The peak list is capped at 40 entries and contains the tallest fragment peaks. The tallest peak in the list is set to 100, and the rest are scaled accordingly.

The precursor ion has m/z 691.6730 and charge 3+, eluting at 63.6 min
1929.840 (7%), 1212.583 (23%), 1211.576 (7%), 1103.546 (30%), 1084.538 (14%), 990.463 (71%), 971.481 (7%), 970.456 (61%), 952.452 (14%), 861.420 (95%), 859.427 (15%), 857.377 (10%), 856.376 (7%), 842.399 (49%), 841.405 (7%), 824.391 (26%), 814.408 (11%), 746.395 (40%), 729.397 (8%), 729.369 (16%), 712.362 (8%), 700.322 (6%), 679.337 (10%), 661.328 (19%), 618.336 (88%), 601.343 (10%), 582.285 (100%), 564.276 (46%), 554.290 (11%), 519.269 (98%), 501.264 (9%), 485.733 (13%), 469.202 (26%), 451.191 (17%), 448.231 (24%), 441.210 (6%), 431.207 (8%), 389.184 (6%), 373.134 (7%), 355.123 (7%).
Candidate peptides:
1. ETTHIPYQLEDQVAC[Carbamidomethyl]LR - confident
Modifications: carbamidomethylation on C15
Formula: C89H141N25O30S
Precursor mass error: -1.2 ppm
Bond coverage: 11 of 16
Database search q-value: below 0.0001
Marked peaks:
355.123 int. EDQ-H2O
373.134 int. EDQ
431.207 y3-NH3+
441.210 a4+
448.231 y3+
451.191 b4-H2O+
469.202 b4+
485.733 b8++
519.269 y4+
554.290 a5+
564.276 b5-H2O+
582.285 b5+
618.336 y5+
661.328 b6-H2O+
679.337 b6+
729.369 y6-NH3+
746.395 y6+
814.408 a7+
824.391 b7-H2O+
842.399 b7+
861.420 y7+
952.452 b8-H2O+
970.456 b8+
990.463 y8+
1103.546 y9+
1212.583 b10+

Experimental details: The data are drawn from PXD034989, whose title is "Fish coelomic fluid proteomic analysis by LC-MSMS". Digestion of the proteins employed trypsin. Instrument for these spectra: timsTOF Pro.